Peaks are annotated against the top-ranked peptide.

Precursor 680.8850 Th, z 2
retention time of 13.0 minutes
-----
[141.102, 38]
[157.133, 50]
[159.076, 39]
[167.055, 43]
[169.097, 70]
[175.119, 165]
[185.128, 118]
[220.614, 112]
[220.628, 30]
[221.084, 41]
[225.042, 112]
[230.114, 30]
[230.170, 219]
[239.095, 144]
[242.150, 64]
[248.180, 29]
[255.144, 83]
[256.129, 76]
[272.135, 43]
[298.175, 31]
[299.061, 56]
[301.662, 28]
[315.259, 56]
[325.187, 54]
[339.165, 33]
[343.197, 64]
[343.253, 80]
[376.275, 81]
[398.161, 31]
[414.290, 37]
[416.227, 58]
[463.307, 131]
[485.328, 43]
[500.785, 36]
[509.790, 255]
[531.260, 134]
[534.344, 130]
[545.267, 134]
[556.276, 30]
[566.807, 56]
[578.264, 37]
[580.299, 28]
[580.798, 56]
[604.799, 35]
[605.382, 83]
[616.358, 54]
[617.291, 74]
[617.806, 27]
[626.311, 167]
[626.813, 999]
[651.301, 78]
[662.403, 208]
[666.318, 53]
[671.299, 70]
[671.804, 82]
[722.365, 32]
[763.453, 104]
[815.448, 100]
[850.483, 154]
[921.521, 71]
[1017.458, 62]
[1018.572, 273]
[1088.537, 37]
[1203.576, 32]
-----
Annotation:
157.133,a2+
185.128,b2+
230.114,internal AGT
230.170,intact tag
242.150,b3+
256.129,internal GTP
325.187,b4-H2O+
343.197,b4+
376.275,y1+
463.307,y2+
500.785,y9-H2O++
509.790,y9++
534.344,y3+
605.382,y4+
662.403,y5+
763.453,y6+
850.483,y7+
921.521,y8+
1018.572,y9+
Best match: IAGTPASTGAASK[+229.1629] (0.99)
Monoisotopic mass: 1359.7561 Da
Matched intensity: 37%
Bond coverage: 11 of 12
From protein: Bacterioferritin (DQK91_16975, A0A6P1ZEG7)
Position in protein: 155-167
Taxon: Oceanidesulfovibrio marinus
Stretches of unproven order: I1-A2

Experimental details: Sampled organism(s): Oceanidesulfovibrio marinus. Conditions of this sample: run type: fraction series; strain: CS1; material: cells. For digestion, trypsin was used. Fragmentation by HCD; spectra measured on Q Exactive Plus.